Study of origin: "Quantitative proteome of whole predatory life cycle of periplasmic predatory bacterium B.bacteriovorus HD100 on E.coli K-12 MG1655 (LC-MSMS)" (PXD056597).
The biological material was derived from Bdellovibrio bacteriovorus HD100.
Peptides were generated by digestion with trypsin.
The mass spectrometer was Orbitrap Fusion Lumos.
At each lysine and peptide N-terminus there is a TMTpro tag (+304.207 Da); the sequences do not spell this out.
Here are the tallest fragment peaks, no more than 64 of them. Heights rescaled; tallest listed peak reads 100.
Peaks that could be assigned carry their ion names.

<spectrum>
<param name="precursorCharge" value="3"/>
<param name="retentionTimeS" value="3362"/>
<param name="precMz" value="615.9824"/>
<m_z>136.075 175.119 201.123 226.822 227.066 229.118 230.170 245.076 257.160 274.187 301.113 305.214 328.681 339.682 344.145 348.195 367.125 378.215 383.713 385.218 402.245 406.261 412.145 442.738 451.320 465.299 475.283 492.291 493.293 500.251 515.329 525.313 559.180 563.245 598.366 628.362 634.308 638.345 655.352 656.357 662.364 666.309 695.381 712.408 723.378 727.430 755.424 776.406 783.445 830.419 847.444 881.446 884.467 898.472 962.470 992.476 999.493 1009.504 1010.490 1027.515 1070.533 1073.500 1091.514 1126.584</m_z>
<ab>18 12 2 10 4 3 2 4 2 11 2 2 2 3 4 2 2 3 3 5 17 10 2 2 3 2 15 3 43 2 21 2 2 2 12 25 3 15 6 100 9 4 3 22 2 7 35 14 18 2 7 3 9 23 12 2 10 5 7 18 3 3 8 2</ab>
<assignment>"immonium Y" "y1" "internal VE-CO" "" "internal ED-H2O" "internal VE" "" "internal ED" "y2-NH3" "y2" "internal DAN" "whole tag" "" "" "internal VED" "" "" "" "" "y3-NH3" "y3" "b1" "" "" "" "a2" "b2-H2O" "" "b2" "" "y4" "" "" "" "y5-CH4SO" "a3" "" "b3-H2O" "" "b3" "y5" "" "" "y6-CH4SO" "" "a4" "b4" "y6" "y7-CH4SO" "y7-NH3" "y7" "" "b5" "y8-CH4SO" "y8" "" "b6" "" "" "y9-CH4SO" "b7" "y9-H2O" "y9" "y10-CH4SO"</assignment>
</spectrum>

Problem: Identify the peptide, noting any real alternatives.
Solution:
1. TSYVEDANM[Oxidation]LQVR, secure, 99%

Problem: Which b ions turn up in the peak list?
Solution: b1, b2, b3, b4, b5, b6 and b7.

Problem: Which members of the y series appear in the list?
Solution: y1, y2, y3, y4, y5, y6, y7, y8 and y9.

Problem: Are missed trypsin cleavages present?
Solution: None.